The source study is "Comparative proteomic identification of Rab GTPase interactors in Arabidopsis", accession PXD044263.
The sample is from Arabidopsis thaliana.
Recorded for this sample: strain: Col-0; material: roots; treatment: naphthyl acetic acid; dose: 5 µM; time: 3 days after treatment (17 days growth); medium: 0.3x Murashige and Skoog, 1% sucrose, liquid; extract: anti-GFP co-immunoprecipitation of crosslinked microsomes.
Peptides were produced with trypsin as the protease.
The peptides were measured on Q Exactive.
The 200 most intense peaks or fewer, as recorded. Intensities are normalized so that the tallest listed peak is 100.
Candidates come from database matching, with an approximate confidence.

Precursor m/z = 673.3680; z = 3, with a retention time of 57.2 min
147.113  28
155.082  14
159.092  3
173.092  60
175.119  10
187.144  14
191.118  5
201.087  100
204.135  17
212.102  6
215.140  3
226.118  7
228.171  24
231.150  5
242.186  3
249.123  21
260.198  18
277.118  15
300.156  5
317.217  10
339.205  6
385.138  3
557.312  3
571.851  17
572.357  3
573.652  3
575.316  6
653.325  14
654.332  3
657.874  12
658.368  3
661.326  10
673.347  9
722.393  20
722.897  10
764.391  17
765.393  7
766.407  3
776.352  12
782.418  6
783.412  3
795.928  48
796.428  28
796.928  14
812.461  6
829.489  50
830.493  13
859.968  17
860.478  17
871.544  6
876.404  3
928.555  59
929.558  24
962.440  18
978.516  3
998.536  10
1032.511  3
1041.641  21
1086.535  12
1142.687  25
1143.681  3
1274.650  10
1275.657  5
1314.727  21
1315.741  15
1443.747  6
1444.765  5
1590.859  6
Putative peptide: AEVKFEGDTLVNRIE(+57.02)LK (confidence 0.70); else something unlisted (confidence 0.30)
Neutral mass: 2017.082 Da
Explained peaks: 147.113 -> y1 | 173.092 -> a2 | 187.144 -> internal-TL-28 | 201.087 -> b2 | 215.140 -> internal-TL | 228.171 -> internal-VK | 242.186 -> y2-18 | 249.123 -> internal-FE-28 | 260.198 -> y2 | 277.118 -> internal-FE | 300.156 -> b3 | 557.312 -> b5-18 | 571.851 -> y9^2+ | 572.357 -> y9^2+ M+1 | 573.652 -> y14^3+ | 575.316 -> b5 | 657.874 -> y11^2+ | 722.393 -> y12^2+ | 722.897 -> y12^2+ M+1 | 795.928 -> y13^2+ | 796.428 -> y13^2+ M+1 | 796.928 -> y13^2+ M+2 | 812.461 -> y6-17 | 829.489 -> y6 | 830.493 -> y6 M+1 | 859.968 -> y14^2+ | 876.404 -> b8 | 928.555 -> y7 | 929.558 -> y7 M+1 | 1041.641 -> y8 | 1142.687 -> y9 | 1143.681 -> y9 M+1 | 1314.727 -> y11 | 1315.741 -> y11 M+1 | 1590.859 -> y13